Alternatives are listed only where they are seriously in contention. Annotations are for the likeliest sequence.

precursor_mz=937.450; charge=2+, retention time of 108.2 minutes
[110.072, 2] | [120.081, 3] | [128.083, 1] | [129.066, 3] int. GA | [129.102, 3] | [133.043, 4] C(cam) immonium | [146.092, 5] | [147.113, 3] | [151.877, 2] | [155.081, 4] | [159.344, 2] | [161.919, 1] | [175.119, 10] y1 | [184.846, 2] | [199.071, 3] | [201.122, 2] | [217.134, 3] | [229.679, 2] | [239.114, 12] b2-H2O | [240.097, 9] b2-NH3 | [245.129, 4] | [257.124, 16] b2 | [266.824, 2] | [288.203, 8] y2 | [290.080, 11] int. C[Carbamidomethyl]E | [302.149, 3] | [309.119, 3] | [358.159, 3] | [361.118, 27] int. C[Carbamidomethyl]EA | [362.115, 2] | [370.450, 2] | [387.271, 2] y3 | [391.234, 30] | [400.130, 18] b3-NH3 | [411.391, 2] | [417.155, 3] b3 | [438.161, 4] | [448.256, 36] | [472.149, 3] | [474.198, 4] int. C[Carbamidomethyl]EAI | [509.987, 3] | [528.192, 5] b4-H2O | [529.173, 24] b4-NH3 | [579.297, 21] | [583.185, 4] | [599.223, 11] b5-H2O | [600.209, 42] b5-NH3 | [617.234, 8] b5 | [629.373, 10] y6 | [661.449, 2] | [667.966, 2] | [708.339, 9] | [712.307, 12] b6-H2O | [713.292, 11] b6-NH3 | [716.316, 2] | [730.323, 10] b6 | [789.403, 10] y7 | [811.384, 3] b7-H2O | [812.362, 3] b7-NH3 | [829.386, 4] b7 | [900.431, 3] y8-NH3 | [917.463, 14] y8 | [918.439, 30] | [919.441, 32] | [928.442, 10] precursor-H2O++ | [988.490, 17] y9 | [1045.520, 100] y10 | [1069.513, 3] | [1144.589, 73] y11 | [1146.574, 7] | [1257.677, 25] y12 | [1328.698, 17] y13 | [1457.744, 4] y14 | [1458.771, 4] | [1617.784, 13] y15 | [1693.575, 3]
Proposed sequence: QQC[Carbamidomethyl]EAIVGAQC[Carbamidomethyl]GNAVLR (prob. 90%)
Molecular formula: C75H128N26O26S2; Calculated monoisotopic mass: 1872.8935 Da; Explained intensity: 68%; Cleavages seen: 13 of 16; Species: Homo sapiens

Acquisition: Sampled organism(s): Homo sapiens. Sample details: strain: HEK293T; material: cells; method: Q Exactive, data-dependent MS/MS. The proteins were cleaved with trypsin. MS/MS fragmentation: HCD.